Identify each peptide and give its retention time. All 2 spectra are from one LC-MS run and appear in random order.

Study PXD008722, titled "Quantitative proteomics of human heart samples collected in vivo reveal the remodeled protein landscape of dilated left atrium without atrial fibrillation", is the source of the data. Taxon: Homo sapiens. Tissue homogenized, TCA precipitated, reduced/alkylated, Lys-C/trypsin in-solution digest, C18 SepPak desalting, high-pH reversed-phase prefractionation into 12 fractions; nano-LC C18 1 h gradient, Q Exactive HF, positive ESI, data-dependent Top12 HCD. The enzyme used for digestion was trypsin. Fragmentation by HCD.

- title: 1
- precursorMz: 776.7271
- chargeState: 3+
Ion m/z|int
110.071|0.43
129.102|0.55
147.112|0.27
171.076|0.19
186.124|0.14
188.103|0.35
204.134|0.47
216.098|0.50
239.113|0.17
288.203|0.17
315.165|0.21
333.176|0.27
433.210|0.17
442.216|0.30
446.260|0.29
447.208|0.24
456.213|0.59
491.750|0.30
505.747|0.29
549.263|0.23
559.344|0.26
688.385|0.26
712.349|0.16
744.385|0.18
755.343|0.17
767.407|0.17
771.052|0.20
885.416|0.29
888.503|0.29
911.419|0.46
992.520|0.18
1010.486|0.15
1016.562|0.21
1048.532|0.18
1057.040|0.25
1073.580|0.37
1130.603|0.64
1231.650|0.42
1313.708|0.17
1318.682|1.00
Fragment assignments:
| m/z | ion |
|---|---|
| 110.071 | imm. H |
| 129.102 | y1-H2O |
| 147.112 | y1 |
| 186.124 | y2-H2O |
| 188.103 | a2 |
| 204.134 | y2 |
| 216.098 | b2 |
| 315.165 | y3-H2O |
| 333.176 | y3 |
| 446.260 | y4 |
| 447.208 | b8-H2O^2 |
| 456.213 | b8^2 |
| 505.747 | b9^2 |
| 549.263 | b10^2 |
| 559.344 | y5 |
| 688.385 | y6 |
| 755.343 | b16-H2O^2 |
| 771.052 | prec-NH3^3 |
| 885.416 | b18^2 |
| 888.503 | y8 |
| 911.419 | b8 |
| 992.520 | y20^2 |
| 1010.486 | b9 |
| 1016.562 | y10 |
| 1048.532 | y21-NH3^2 |
| 1057.040 | y21^2 |
| 1073.580 | y11 |
| 1130.603 | y12 |
| 1231.650 | y13 |
| 1318.682 | y14 |
Candidate: NTEDKVSHVSTGGGASLELLEGK (almost certain, 99%)
Elution time: 37.1 minutes

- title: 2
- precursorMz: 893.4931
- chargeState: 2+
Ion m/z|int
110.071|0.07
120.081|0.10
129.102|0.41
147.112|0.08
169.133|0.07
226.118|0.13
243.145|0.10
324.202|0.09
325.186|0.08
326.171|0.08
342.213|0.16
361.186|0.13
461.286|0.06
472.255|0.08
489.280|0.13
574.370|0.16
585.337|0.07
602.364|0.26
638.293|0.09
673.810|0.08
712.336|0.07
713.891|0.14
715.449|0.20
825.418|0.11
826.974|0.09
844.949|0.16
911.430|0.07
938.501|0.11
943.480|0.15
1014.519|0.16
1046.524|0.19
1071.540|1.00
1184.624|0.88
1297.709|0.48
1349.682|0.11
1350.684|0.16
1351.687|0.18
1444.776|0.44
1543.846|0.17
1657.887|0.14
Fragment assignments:
| m/z | ion |
|---|---|
| 120.081 | imm. F |
| 226.118 | b2-NH3 |
| 243.145 | b2 |
| 324.202 | b3-H2O |
| 325.186 | b3-NH3 |
| 326.171 | internal PDI |
| 342.213 | b3 |
| 361.186 | internal NVF |
| 461.286 | a4 |
| 489.280 | b4 |
| 574.370 | a5 |
| 585.337 | b5-NH3 |
| 602.364 | b5 |
| 713.891 | b13^2 |
| 715.449 | b6 |
| 826.974 | b15^2 |
| 943.480 | y8 |
| 1014.519 | y9 |
| 1071.540 | y10 |
| 1184.624 | y11 |
| 1297.709 | y12 |
| 1444.776 | y13 |
| 1543.846 | y14 |
| 1657.887 | y15 |
Candidate: KNVFIIGATNRPDIID (almost certain, 99%)
Elution time: 47.6 minutes